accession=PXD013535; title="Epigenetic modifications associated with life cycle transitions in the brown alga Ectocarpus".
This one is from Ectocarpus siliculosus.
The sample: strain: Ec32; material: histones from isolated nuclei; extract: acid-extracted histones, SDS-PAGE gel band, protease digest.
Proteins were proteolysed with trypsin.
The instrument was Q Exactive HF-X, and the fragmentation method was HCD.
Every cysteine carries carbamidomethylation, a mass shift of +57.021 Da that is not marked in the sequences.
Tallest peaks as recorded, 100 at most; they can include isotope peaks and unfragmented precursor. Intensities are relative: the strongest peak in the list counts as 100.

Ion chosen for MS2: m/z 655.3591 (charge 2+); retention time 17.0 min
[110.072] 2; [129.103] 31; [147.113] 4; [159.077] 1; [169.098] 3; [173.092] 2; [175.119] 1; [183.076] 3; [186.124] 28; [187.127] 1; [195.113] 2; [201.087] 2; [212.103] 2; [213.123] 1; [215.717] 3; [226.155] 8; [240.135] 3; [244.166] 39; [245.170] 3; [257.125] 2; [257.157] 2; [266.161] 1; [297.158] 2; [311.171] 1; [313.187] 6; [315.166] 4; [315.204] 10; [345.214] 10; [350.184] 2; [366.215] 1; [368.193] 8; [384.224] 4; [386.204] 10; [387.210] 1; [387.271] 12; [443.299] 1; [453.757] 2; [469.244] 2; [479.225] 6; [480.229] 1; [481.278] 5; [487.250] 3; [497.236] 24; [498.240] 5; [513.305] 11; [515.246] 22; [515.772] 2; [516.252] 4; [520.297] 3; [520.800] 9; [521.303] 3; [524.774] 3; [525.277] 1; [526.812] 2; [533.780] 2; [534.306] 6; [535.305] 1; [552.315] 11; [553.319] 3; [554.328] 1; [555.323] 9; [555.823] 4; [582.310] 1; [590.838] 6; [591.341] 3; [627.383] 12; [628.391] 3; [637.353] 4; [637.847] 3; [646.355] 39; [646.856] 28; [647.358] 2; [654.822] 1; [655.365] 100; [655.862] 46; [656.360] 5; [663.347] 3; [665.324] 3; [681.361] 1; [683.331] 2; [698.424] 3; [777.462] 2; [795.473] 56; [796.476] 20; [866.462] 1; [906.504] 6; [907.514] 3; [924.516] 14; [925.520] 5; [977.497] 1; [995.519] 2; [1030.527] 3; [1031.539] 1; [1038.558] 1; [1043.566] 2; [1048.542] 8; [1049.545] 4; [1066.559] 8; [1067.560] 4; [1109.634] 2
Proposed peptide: EAGKEPAPSKAPK
Reliability: secure, 99%
Runners-up: none
Modified residues: none | Elemental formula: C57H96N16O19 | Theoretical neutral mass: 1308.7038 Da | Explained intensity: 67% | Backbone bonds with an ion: 11 of 12 | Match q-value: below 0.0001 | Source protein: 60S ribosomal protein L7a (Esi_0043_0040, D8LN40) | Organism: Ectocarpus siliculosus | Measured neutral mass: 1308.704 Da | Order not fixed by the main ion series: P8-S9
Assigned peaks:
ion	m/z
y1-18	129.103
y1	147.113
int(PA)	169.098
a2	173.092
b2-18	183.076
int(GK)	186.124
int(GK)+i	187.127
b2	201.087
y2-18	226.155
y2	244.166
y2+i	245.170
int(GKE-18)	297.158
int(PSK)	313.187
int(GKE)	315.166
y3	315.204
b4-18	368.193
int(APSK)	384.224
b4	386.204
b4+i	387.210
y4	443.299
y9-18(2+)	453.757
int(PAPSK)	481.278
a5	487.250
b5-18	497.236
b5-18+i	498.240
y5-17	513.305
b5	515.246
b5+i	516.252
b11-18(2+)	524.774
b11-18(2+)+i	525.277
y10(2+)	526.812
b11(2+)	533.780
int(PAPSKA)	552.315
int(PAPSKA)+i	553.319
y11(2+)	555.323
y11(2+)+i	555.823
b12(2+)	582.310
y12(2+)	590.838
y12(2+)+i	591.341
y6	627.383
y6+i	628.391
precursor-18(2+)	646.355
precursor-18(2+)+i	646.856
precursor-18(2+)+2i	647.358
b7-18	665.324
b7	683.331
y7	698.424
y8-18	777.462
y8	795.473
y8+i	796.476
y9-18	906.504
y9-18+i	907.514
y9	924.516
y9+i	925.520
b10-18	977.497
b10	995.519
a11	1038.558
b11-18	1048.542
b11-18+i	1049.545
b11	1066.559
b11+i	1067.560
y11	1109.634